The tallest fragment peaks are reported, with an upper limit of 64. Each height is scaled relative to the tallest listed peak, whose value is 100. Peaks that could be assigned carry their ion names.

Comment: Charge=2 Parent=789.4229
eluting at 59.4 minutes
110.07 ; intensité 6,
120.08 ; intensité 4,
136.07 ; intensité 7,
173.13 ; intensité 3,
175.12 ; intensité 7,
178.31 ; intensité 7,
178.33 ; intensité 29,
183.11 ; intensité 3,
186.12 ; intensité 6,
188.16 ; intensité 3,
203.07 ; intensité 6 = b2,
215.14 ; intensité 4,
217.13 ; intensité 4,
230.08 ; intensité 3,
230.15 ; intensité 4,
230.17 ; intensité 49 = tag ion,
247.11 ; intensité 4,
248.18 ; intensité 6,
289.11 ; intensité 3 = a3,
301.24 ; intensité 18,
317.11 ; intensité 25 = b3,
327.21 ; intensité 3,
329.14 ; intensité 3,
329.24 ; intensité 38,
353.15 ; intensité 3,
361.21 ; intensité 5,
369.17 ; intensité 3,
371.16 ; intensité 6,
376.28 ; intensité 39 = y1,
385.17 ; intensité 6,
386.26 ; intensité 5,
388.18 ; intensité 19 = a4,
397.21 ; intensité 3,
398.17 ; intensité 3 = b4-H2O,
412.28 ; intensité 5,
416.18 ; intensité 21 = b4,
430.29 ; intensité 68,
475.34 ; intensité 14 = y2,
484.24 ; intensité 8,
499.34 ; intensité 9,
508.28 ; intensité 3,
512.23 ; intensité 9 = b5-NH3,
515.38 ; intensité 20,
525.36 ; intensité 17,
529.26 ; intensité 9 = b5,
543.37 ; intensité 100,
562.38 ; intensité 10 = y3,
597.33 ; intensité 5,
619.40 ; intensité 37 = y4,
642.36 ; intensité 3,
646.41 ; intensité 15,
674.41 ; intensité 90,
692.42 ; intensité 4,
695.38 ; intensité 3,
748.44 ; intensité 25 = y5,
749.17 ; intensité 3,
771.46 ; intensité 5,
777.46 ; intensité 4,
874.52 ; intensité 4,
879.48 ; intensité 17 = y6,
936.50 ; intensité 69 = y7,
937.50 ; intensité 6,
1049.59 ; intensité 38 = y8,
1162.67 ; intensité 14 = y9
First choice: SDNVLLGMEGSVK[TMT6plex] [very high]
Modifications: a TMT 6/10/11-plex tag on K13
Formula: C64[13C]4H117N16[15N]O23S
Precursor error: -1.3 ppm
Share of listed intensity explained: 42%
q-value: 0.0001
Taxon: Homo sapiens
Residues whose order the peaks leave open: S1-D2

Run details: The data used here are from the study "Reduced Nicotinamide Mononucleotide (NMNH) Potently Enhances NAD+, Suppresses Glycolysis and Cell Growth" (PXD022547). This one is from Homo sapiens. Sample conditions: material: cultured cells. Peptides were generated by digestion with trypsin. Acquisition details: instrument Orbitrap Fusion Lumos, fragmentation HCD.